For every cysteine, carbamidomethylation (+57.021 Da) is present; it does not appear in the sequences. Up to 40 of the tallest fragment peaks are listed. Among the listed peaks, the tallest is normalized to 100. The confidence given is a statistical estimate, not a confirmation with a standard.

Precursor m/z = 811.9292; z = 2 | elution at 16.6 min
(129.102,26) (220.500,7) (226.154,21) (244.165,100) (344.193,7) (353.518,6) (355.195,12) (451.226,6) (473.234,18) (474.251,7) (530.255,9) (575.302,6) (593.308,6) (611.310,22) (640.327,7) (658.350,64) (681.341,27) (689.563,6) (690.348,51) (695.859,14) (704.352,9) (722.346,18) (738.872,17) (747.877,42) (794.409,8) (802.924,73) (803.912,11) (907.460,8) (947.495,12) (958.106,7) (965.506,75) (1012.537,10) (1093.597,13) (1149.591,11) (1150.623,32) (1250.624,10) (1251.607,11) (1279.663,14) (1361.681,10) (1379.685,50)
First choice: KSQEGKPKEHTEPK - 0.99
PTMs: none
Share of listed intensity explained: 92%
Organism: Homo sapiens
Neutral mass: 1621.844 Da
Residues whose order the peaks leave open: P7-E9
Annotated peaks:
129.10: y1-18
226.15: y2-18
244.17: y2
344.19: b3
355.20: y3-18
473.23: b4
474.25: y4
530.26: b5
575.30: b10^2+
593.31: y5-18
611.31: y5
640.33: y11^2+
658.35: b6
681.34: b12-18^2+
690.35: b12^2+
695.86: y12-17^2+
704.35: y12^2+
722.35: y6-18
738.87: b13^2+
747.88: y13^2+
802.92: precursor-18^2+
947.50: y8-18
965.51: y8
1012.54: b9
1093.60: y9
1149.59: b10
1150.62: y10
1250.62: b11
1279.66: y11
1361.68: b12-18
1379.69: b12

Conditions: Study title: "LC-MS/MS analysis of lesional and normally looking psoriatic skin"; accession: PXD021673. Sample species: Homo sapiens. The digest was prepared with trypsin. Precursors were fragmented using HCD; instrument: Q Exactive.